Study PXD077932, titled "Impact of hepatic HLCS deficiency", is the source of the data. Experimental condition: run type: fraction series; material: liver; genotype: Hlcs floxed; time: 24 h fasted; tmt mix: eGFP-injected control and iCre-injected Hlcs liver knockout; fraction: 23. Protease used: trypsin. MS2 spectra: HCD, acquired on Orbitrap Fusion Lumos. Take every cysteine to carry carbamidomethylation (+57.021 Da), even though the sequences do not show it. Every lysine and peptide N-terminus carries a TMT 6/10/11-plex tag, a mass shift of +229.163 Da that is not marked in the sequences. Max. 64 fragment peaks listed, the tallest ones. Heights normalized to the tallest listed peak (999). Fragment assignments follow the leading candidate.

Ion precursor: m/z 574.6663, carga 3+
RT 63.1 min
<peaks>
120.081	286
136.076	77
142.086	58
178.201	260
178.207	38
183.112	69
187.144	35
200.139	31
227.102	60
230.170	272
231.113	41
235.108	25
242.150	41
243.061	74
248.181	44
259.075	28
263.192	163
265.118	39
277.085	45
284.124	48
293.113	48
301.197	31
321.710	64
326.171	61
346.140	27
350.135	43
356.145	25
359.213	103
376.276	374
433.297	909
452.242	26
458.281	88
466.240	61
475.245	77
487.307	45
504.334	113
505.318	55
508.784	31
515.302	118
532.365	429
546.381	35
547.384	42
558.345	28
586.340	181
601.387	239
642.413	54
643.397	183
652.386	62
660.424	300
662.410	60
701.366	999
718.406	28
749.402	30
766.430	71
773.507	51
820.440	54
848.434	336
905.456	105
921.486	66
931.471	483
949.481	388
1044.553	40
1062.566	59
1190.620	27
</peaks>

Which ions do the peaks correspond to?
- y1, 376.276
- y2, 433.297
- y3, 532.365
- y4, 660.424
- y5, 773.507
- b1, 359.213
- b2, 458.281
- b3, 515.302
- b4, 586.340
- b5, 701.366
- b6, 848.434
- b7, 949.481
- b8, 1062.566
- b9, 1190.620
- y4-H2O, 642.413
- y4-NH3, 643.397
- b7-H2O, 931.471
- b8-H2O, 1044.553
- a3, 487.307
- a4, 558.345
- a6, 820.440
- a7, 921.486
- internal IQ, 242.150
- F immonium, 120.081
- intact tag, 230.170

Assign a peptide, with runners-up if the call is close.
EVGADFTIQVGK (0.99)